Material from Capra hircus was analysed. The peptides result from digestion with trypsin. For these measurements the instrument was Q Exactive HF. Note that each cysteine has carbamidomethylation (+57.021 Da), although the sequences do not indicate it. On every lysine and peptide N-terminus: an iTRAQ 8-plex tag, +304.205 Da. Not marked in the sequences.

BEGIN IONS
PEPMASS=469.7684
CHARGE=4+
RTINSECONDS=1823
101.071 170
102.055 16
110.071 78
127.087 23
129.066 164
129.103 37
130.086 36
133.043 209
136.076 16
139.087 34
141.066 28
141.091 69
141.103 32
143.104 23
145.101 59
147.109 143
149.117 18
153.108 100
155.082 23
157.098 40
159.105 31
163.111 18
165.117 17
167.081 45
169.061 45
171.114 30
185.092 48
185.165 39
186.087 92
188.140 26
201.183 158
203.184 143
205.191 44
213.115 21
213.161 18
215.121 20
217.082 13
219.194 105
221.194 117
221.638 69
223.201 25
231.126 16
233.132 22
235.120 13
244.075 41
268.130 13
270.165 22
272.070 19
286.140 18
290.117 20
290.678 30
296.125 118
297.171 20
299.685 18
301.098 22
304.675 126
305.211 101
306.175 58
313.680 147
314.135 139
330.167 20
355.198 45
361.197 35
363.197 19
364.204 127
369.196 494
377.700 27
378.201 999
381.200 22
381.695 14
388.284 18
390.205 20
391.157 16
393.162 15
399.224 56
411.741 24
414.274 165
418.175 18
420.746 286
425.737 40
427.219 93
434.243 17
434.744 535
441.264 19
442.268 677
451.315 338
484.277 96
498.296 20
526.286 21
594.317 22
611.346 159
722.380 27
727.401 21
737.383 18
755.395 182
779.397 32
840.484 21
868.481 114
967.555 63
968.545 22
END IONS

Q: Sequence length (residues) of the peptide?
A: 11 residues long.

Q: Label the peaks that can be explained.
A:
- Imm-Q, 101.071
- Imm-E, 102.055
- Imm-H, 110.071
- Imm-C(cam), 133.043
- int PS-CO, 157.098
- int PS-H2O, 167.081
- int IG, 171.114
- int PS, 185.092
- int IV-CO, 185.165
- int GQ, 186.087
- int IV, 213.161
- int SE, 217.082
- b1++, 221.638
- b2++, 270.165
- int PSE-H2O, 296.125
- b3-H2O++, 304.675
- cleaved tag, 305.211
- y2++, 306.175
- b3++, 313.680
- int PSE, 314.135
- int SEI, 330.167
- b4-H2O++, 369.196
- b4++, 378.201
- y4-NH3++, 390.205
- a1+, 414.274
- b5-H2O++, 425.737
- int PSEI, 427.219
- b5++, 434.744
- b1+, 442.268
- y1+, 451.315
- b6++, 484.277
- int PSEIV, 526.286
- y2-NH3+, 594.317
- y2+, 611.346
- y3-NH3+, 722.380
- a4+, 727.401
- b4-H2O+, 737.383
- b4+, 755.395
- y4-NH3+, 779.397
- a5+, 840.484
- b5+, 868.481
- b6+, 967.555

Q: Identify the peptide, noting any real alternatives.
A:
1) HPSEIVIGQCK	0.99